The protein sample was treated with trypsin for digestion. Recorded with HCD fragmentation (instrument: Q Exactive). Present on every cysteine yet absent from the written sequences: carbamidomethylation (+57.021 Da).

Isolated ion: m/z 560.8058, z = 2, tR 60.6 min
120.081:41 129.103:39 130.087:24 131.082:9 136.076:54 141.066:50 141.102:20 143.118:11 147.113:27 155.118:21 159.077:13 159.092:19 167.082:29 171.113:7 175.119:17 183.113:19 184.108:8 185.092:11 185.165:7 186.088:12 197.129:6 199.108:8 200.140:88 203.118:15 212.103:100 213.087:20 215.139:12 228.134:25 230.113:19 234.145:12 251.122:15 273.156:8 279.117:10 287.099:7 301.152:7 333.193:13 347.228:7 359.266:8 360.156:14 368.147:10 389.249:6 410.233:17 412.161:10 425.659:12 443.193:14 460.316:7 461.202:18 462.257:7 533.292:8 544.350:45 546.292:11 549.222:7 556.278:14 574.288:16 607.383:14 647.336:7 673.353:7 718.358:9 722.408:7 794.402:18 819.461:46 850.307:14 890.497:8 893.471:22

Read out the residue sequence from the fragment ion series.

The neutral mass is 1119.597 Da for the 2+ precursor at m/z 560.8058.

The y ladder begins at 19.018 (water plus a proton) and is read from the C-terminus:
y1 147.113: +128.095 = K
y2 234.145: +87.032 = S
y3 347.228: +113.083 = L/I
y4 462.257: +115.029 = D
y5 533.292: +71.035 = A
y6 647.336: +114.044 = N
y7 794.402: +147.066 = F
y8 893.471: +99.069 = V
Last y ion to MH+: 227.13 = a mass that would fit A + R, or L/I + N, or Q + V

Sequence with mass gaps: [227.13]VFNADLSK. Each L may be isoleucine.

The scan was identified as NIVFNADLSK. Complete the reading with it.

The gap of 227.13 is NI, calculated 227.127.
Calculated mass 1119.592 Da; observed 1119.597 Da.

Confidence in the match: firm
What each peak is:
120.081  imm(F)
129.103  y1-H2O
130.087  y1-NH3
147.113  y1
200.140  a2
228.134  b2
234.145  y2
347.228  y3
462.257  y4
533.292  y5
647.336  y6
794.402  y7
893.471  y8